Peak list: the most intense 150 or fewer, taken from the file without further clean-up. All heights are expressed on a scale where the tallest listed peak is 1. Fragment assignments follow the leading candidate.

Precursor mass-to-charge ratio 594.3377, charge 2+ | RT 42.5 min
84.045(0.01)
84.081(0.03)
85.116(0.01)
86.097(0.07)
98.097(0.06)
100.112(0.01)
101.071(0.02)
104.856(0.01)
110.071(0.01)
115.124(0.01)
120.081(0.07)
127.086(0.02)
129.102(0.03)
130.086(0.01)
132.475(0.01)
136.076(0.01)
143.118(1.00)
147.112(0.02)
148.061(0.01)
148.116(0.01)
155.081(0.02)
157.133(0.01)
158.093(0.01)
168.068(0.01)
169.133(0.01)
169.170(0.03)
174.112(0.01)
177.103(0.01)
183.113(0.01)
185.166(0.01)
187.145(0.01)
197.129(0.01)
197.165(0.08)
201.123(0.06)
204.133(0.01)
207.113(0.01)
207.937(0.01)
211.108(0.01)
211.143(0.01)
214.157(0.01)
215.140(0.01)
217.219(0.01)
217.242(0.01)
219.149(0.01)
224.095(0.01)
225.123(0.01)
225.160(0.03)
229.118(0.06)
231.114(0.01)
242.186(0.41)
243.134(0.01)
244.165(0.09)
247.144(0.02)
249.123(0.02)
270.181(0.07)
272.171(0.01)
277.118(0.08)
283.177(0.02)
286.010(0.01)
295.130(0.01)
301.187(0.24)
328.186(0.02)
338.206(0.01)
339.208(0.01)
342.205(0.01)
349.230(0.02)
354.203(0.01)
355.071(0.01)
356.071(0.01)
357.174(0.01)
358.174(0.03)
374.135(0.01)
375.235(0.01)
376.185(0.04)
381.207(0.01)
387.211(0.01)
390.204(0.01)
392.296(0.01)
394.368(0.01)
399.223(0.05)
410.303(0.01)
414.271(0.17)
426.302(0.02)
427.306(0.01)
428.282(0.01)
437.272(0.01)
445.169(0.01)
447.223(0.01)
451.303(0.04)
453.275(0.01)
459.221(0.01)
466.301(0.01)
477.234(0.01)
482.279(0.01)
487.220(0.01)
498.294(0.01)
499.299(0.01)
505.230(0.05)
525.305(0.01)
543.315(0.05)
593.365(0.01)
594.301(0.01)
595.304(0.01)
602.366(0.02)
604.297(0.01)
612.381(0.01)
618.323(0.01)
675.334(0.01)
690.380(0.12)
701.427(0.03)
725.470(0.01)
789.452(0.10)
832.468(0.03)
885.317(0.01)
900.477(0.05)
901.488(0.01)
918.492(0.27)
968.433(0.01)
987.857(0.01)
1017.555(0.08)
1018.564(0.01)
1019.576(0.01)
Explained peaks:
* 84.045 = imm. E-H2O
* 84.081 = imm. K-NH3
* 86.097 = imm. L/I
* 120.081 = imm. F
* 127.086 = internal-GP-CO
* 129.102 = y(1)-H2O
* 130.086 = y(1)-NH3
* 143.118 = a(1)
* 147.112 = y(1)
* 148.116 = y(1) iso1
* 155.081 = internal-GP
* 201.123 = internal-VE-CO
* 211.108 = internal-VE-H2O
* 215.140 = internal-EI-CO
* 219.149 = internal-VF-CO
* 225.123 = internal-EI-H2O
* 229.118 = internal-VE
* 242.186 = a(2)
* 243.134 = internal-EI
* 244.165 = y(2)
* 247.144 = internal-VF
* 249.123 = internal-FE-CO
* 270.181 = b(2)
* 277.118 = internal-FE
* 283.177 = y(3)-H2O
* 301.187 = y(3)
* 328.186 = internal-VEV
* 358.174 = internal-EVF-H2O
* 376.185 = internal-EVF
* 390.204 = internal-FEI
* 399.223 = b(3)
* 414.271 = y(4)
* 447.223 = internal-FEIG
* 498.294 = b(4)
* 505.230 = internal-EVFE
* 525.305 = y(5)-H2O
* 543.315 = y(5)
* 690.380 = y(6)
* 789.452 = y(7)
* 900.477 = y(8)-H2O
* 901.488 = y(8)-H2O iso1
* 918.492 = y(8)
* 1017.555 = y(9)
* 1018.564 = y(9) iso1
ID: [Carbamidomethyl]-IVEVFEIGPK, fairly high, 90%
PTMs: carbamidomethylation on the N-terminus
Molecular formula: C56H90N12O16
Error: +0.9 ppm
Cleavages seen: 9 of 9
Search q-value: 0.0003
Organism: Mus musculus
Residues the ladder does not order: none

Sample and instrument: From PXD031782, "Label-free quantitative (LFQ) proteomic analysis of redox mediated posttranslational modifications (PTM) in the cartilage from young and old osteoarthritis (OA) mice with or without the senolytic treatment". Species: Mus musculus. Sample conditions: strain: C57BL/6; material: knee joint cartilage; health: osteoarthritis (anterior cruciate ligament transection). Digest: trypsin. Acquired on Q Exactive HF.